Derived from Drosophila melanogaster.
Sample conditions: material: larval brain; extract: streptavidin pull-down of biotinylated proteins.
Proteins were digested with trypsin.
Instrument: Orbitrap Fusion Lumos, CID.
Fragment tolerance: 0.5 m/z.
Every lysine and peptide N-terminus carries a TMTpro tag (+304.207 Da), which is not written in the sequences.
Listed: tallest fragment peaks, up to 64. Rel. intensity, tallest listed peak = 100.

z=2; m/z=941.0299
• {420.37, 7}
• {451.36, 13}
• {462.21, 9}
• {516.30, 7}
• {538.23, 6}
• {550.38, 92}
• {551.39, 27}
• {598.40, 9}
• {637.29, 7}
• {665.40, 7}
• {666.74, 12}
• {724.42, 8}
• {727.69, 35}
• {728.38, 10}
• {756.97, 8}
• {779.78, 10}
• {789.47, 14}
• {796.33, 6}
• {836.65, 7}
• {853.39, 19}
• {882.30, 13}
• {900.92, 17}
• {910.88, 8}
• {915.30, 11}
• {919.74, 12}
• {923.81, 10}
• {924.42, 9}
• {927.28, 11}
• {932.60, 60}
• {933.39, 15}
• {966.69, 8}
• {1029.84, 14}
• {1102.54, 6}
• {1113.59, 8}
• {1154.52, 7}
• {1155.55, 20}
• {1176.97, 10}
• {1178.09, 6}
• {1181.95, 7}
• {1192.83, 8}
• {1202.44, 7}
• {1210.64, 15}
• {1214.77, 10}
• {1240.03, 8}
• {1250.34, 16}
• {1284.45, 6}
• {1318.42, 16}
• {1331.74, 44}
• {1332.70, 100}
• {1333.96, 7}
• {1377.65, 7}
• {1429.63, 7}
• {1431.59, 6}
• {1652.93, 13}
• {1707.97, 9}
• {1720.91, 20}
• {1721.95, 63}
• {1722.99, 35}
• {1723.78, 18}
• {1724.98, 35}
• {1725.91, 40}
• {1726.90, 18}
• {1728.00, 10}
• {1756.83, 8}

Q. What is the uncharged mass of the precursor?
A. 1880.045 Da, calculated as (m/z − 1.00728) × 2.

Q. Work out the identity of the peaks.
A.
ion	m/z
y1	451.36
y2	550.38
y3	665.40
y5	853.39
y6	966.69
b2	598.40
b9	1331.74
y2 iso1	551.39

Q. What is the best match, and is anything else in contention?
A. RHESTLGMDVK (99%)